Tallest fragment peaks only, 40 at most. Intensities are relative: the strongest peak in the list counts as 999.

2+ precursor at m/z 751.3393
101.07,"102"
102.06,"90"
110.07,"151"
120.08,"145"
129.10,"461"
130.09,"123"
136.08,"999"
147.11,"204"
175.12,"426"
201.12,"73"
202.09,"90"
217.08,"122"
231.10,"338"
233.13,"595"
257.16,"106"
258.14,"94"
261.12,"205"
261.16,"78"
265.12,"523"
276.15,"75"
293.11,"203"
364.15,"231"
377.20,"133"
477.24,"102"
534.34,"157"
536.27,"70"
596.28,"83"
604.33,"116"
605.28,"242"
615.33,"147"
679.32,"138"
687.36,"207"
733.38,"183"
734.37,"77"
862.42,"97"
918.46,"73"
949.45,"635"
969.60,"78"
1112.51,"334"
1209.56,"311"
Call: YEPYSEENLTEK [0.99]
Elemental formula: C66H96N14O26
Monoisotopic mass: 1500.6620 Da
Explained intensity: 69%
Taxon: Homo sapiens
Annotation:
102.06 → immonium E
129.10 → y1-H2O
130.09 → y1-NH3
136.08 → immonium Y
147.11 → y1
217.08 → internal SE
231.10 → internal TE
233.13 → internal PY-CO
258.14 → y2-H2O
261.12 → internal PY
265.12 → a2
276.15 → y2
293.11 → b2
377.20 → y3
596.28 → y10-H2O^2+
604.33 → y5
605.28 → y10^2+
862.42 → y7
949.45 → y8
1112.51 → y9
1209.56 → y10

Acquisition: The biological source of the sample is Homo sapiens. Conditions of this sample: material: liver tissue; method: LC-MS/MS, Q Exactive HF. Ions fragmented via HCD.